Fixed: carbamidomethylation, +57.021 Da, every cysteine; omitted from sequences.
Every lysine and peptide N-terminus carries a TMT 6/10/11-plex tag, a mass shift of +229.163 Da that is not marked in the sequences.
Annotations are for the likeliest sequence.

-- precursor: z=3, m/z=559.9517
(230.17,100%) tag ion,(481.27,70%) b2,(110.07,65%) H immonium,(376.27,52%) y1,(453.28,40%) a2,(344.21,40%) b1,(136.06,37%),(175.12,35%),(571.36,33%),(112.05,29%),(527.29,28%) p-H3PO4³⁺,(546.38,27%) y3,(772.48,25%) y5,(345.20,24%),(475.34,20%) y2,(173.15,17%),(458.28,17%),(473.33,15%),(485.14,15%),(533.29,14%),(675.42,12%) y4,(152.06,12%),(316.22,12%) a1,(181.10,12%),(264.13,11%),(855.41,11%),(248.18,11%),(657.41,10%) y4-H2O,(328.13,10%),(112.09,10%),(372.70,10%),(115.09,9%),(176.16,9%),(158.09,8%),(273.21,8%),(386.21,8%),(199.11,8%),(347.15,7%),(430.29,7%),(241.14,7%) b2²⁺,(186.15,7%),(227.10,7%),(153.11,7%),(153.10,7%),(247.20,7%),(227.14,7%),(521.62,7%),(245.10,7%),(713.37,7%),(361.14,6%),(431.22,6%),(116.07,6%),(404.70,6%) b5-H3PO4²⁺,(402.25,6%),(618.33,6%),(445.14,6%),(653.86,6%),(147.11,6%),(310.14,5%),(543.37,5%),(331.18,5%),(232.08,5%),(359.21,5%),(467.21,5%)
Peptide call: NHPM(ox)T(ph)PEAVK - 0.99
Elemental formula: C64[13C]8H119N16[15N]2O23PS | Monoisotopic mass: 1676.8363 Da | Bond coverage: 7 of 9 | Protein: Peroxisomal multifunctional enzyme type 2 (HSD17B4, P51659) | Taxon: Homo sapiens | Precursor neutral mass: 1676.833 Da

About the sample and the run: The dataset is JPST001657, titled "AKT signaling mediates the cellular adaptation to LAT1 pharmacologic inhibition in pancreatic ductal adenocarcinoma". The analysed material came from Homo sapiens. The peptides come from proteins digested with trypsin. Acquisition was done on Q Exactive.